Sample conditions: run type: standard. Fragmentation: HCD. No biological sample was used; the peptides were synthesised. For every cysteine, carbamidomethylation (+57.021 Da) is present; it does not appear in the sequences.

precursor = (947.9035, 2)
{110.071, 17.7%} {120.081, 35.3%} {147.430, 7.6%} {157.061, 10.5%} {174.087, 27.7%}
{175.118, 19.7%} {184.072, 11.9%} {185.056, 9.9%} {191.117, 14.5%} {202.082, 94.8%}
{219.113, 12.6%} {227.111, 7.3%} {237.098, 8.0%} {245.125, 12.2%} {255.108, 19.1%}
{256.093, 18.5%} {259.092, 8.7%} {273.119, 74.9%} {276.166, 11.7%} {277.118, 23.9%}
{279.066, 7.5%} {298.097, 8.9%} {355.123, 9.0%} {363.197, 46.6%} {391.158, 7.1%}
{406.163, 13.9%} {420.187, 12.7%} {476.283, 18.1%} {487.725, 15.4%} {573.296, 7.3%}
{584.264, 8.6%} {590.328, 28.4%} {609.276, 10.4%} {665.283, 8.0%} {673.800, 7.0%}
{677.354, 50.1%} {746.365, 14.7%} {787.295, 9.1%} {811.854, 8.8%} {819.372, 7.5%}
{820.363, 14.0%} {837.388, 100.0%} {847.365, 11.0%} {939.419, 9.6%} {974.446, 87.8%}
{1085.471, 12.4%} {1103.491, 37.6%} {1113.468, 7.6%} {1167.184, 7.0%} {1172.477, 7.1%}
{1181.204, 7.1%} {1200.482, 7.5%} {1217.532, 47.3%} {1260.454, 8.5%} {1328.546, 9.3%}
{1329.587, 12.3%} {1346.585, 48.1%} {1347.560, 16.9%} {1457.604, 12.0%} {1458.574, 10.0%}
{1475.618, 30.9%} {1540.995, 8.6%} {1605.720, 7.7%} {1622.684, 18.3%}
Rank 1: NSAFEENEHCSNLSTR
Confidence: confident
Modifications: only the fixed ones | Molecular formula: C75H115N25O31S | Calculated monoisotopic mass: 1893.7912 Da | Error: +0.7 ppm | Matched intensity: 84% | Backbone bonds with an ion: 14 of 15 | Precursor neutral mass: 1893.792 Da | Stretches of unproven order: N1-S2
Fragment ions: 175.118 -> y1, 276.166 -> y2, 363.197 -> y3, 476.283 -> y4, 590.328 -> y5, 677.354 -> y6, 837.388 -> y7, 974.446 -> y8, 487.725 -> y8++, 1103.491 -> y9, 1217.532 -> y10, 609.276 -> y10++, 1346.585 -> y11, 1475.618 -> y12, 1622.684 -> y13, 811.854 -> y13++, 847.365 -> y14++, 202.082 -> b2, 273.119 -> b3, 420.187 -> b4, 573.296 -> y5-NH3, 819.372 -> y7-H2O, 820.363 -> y7-NH3, 1085.471 -> y9-H2O, 665.283 -> y11-NH3++, 1457.604 -> y12-H2O, 1458.574 -> y12-NH3, 184.072 -> b2-H2O, 185.056 -> b2-NH3, 255.108 -> b3-H2O, 256.093 -> b3-NH3, 174.087 -> a2, 245.125 -> a3, 191.117 -> internal-AF-CO, 219.113 -> internal-AF, 259.092 -> internal-EE, 277.118 -> internal-FE, 298.097 -> internal-HC, 406.163 -> internal-FEE, 110.071 -> Imm-H, 120.081 -> Imm-F